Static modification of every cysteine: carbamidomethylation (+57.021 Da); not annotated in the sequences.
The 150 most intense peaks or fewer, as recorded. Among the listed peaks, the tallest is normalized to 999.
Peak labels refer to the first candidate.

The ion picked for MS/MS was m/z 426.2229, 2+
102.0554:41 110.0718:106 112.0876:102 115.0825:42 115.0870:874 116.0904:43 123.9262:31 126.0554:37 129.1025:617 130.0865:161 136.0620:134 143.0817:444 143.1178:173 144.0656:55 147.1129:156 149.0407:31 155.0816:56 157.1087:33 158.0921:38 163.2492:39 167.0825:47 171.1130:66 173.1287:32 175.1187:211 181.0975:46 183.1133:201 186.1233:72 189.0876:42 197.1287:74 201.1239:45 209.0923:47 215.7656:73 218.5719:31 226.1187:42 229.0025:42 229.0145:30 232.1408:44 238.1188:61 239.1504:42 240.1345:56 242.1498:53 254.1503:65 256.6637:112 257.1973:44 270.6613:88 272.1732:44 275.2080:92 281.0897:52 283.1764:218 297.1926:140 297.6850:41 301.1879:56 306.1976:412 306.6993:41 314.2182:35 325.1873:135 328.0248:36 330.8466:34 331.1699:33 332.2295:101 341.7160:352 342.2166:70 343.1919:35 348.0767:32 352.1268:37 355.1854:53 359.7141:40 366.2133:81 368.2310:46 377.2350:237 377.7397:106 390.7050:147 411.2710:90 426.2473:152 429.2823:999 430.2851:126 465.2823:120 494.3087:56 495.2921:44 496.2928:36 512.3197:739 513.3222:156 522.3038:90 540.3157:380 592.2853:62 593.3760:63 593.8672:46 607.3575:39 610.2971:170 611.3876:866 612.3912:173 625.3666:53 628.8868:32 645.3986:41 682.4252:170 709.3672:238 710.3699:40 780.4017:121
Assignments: 147.1129 = y1 +K | 275.2080 = y2 +K | 332.2295 = y3 +G | 429.2823 = y4 +P | 610.2971 = y5 +T(ph) | 709.3672 = y6 +V | 355.1854 = y6^2 | 780.4017 = y7 +A | 390.7050 = y7^2 | 143.0817 = b2 +AA | 242.1498 = b3 +V | 129.1025 = y1-H2O | 130.0865 = y1-NH3 | 257.1973 = y2-H2O | 314.2182 = y3-H2O | 411.2710 = y4-H2O | 512.3197 = y5-H3PO4 | 592.2853 = y5-H2O | 256.6637 = y5-H3PO4^2 | 611.3876 = y6-H3PO4 | 306.1976 = y6-H3PO4^2 | 682.4252 = y7-H3PO4 | 341.7160 = y7-H3PO4^2 | 325.1873 = b4-H3PO4 | 607.3575 = b7-H3PO4 | 115.0870 = a2 | 377.2350 = precursor-H3PO4^2 | 143.1178 = int AV-CO | 155.0816 = int PG | 171.1130 = int AV | 186.1233 = int GK | 281.0897 = int VT(ph) | 283.1764 = int PGK | 352.1268 = int AVT(ph) | 116.0904 = a2 13C | 306.6993 = y6-H3PO4^2 13C | 342.2166 = y7-H3PO4^2 13C | 377.7397 = precursor-H3PO4^2 13C | 430.2851 = y4 13C | 513.3222 = y5-H3PO4 13C | 612.3912 = y6-H3PO4 13C | 710.3699 = y6 13C
Ranking:
1) AAVT(ph)PGKK, 0.99
PTMs: phosphorylation on T4
Share of listed intensity explained: 71%
Bond coverage: 7 of 7
Measured neutral mass: 850.431 Da
Order not fixed by the main ion series: none

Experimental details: Sample from Homo sapiens. Experimental condition: material: cultured cells (cell line). The instrument in this experiment was Q Exactive HF.